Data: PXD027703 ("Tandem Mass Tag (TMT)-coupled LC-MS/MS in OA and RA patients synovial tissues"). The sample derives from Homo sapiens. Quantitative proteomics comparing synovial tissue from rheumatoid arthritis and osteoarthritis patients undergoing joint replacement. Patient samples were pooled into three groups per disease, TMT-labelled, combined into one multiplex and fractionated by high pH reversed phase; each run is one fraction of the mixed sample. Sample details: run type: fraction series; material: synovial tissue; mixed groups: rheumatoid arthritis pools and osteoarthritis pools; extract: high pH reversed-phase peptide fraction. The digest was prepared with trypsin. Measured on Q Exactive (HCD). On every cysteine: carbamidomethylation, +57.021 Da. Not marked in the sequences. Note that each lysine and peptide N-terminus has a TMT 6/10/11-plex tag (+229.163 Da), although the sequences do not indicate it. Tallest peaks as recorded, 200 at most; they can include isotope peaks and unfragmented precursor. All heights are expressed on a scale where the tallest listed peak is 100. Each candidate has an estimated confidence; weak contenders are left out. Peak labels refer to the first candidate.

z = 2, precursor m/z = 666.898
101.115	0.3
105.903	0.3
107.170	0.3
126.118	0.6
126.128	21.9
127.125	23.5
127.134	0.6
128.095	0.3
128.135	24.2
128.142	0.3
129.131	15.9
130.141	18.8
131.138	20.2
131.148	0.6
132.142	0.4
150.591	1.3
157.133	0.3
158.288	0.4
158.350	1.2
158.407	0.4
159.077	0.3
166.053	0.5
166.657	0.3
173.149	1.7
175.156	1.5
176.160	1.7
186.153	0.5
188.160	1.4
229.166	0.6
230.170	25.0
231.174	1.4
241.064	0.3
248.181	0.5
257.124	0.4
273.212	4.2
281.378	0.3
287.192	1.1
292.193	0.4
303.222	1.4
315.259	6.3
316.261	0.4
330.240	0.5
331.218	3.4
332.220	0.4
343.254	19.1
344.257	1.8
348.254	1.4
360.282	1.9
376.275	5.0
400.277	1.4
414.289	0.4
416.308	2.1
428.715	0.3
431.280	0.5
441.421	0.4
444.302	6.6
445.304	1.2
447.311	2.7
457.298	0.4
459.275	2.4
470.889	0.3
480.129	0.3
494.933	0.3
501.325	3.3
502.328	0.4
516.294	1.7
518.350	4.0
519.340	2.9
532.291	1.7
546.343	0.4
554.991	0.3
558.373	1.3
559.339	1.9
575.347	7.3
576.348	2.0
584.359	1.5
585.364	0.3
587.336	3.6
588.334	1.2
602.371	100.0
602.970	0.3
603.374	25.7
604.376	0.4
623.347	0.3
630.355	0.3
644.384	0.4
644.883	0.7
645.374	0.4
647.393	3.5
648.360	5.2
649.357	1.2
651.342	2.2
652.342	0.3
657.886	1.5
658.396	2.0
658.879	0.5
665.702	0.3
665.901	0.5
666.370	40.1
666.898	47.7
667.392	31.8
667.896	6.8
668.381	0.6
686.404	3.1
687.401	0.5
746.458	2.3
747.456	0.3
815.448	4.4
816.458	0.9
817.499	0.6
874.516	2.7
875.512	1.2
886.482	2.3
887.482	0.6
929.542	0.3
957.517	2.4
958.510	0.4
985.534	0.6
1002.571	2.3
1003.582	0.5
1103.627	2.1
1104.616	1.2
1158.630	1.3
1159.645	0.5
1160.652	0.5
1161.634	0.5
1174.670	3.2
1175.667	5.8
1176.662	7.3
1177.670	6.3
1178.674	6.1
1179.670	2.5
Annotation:
ion	m/z
tag reporter	126.12
tag reporter	126.13
tag reporter	127.13
tag reporter	127.13
tag reporter	128.14
tag reporter	128.14
tag reporter	129.13
tag reporter	130.14
tag reporter	131.14
tag reporter	131.15
tag reporter isotope	132.14
cleaved tag	230.17
cleaved tag isotope	231.17
a1	303.22
b1	331.22
b1 isotope	332.22
y1	376.28
a2	431.28
y2	447.31
b2	459.28
y3-NH3	501.33
y3-NH3 isotope	502.33
b3	516.29
y3	518.35
a4	559.34
b4	587.34
b4 isotope	588.33
y4	647.39
parent-H2O^2	657.89
parent^2	666.90
b5	686.40
y5	746.46
y5 isotope	747.46
b6	815.45
y6	817.50
y7	874.52
y7 isotope	875.51
b7	886.48
b7 isotope	887.48
b8	957.52
y8	1002.57
y8 isotope	1003.58
Peptide call: TQGAVEAAK
How sure: 99%
Could also be: -
PTMs: only the fixed ones
Bond coverage: 8 of 8
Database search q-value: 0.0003
Protein match: Carboxypeptidase Q (CPQ, Q9Y646)
Residues: 188-196
Organism: Homo sapiens
Observed mass: 1331.781 Da
Order not shown by the fragments: none